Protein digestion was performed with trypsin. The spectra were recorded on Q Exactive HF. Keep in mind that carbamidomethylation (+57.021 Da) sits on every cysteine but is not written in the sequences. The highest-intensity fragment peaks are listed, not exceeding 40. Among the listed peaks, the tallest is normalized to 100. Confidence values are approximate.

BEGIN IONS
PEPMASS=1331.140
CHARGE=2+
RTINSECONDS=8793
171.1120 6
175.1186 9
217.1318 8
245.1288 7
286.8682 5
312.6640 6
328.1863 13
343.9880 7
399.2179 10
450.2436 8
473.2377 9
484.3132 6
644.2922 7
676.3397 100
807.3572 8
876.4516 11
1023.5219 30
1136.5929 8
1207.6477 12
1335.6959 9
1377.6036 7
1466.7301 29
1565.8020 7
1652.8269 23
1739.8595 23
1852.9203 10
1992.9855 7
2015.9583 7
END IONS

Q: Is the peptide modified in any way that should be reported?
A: No modification to report.

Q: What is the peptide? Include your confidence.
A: {"NLGNSCYLSSVMQAIFSIPEFQR": "99%"}

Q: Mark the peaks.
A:
- 175.1186: y1
- 450.2436: y3
- 676.3397: y5
- 876.4516: y7
- 1023.5219: y8
- 1136.5929: y9
- 1207.6477: y10
- 1335.6959: y11
- 1466.7301: y12
- 1565.8020: y13
- 1652.8269: y14
- 1739.8595: y15
- 1852.9203: y16
- 171.1120: int(LG)

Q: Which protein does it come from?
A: Ubiquitin carboxyl-terminal hydrolase 13 (USP13, Q92995), residues 340 to 362.

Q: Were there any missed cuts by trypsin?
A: No.

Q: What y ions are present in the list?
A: y1, y3, y5, y7, y8, y9, y10, y11, y12, y13, y14, y15 and y16.